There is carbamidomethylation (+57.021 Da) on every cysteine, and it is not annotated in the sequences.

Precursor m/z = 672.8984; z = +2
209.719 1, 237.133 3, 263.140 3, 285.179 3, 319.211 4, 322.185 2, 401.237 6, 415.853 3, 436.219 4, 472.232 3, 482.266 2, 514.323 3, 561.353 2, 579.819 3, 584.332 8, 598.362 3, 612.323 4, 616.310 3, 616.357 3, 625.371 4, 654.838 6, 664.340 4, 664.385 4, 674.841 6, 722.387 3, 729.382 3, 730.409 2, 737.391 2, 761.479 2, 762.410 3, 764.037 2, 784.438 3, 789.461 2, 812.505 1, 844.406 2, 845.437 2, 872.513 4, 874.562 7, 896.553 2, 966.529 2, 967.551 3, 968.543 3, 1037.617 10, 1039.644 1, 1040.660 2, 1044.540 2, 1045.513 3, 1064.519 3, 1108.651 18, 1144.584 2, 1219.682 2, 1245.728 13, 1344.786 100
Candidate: VHAYIISSLKK[hydroxyisobutyryl] - 50% / VHAYIISSLK[hydroxyisobutyryl]K - 40%
Assignments (best match): 561.353 = y4, 761.479 = y6, 874.562 = y7, 1037.617 = y8, 1108.651 = y9, 1245.728 = y10, 237.133 = b2, 784.438 = b7, 966.529 = b9-H2O, 664.385 = precursor-NH3²⁺, 1344.786 = precursor, 401.237 = internal-IISS

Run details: Organism(s): Mus musculus. Recorded for this sample: material: kidney. Digested with trypsin. Instrument | timsTOF Pro. Fragments with a clear isotope pattern were recalculated as singly charged ions.